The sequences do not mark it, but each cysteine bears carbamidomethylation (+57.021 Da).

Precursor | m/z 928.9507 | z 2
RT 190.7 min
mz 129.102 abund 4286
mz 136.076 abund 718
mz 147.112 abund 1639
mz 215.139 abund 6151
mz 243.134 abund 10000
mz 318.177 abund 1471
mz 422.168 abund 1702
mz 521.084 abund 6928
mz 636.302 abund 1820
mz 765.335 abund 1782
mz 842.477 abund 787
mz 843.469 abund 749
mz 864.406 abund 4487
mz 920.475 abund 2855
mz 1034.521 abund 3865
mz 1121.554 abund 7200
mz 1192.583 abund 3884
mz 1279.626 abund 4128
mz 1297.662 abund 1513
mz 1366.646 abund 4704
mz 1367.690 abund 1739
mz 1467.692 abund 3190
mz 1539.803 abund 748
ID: ELFTSSASGIVETLCDK, probability 99%
Chemical formula: C79H129N19O30S | Calculated monoisotopic mass: 1855.8873 Da | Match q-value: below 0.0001 | Observed mass: 1855.887 Da
Annotation: b2 at 243.13, y10 at 1121.55, a2 at 215.14, y13 at 1366.65, y7 at 864.41, y1-H2O at 129.10, y12 at 1279.63, y11 at 1192.58, y9 at 1034.52, y14 at 1467.69, y5 at 636.30, y6 at 765.34, y3 at 422.17, y1 at 147.11

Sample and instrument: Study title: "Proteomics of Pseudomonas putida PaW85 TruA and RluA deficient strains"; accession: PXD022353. Species sampled: Pseudomonas putida KT2440. Recorded for this sample: strain: PaW85 (KT2440 isogenic); material: whole cells; genotype: wild type; medium: M9 glucose + casamino acids; time: mid-log phase. Peptides were produced with trypsin as the protease. Mass spectrometer used: LTQ Orbitrap XL.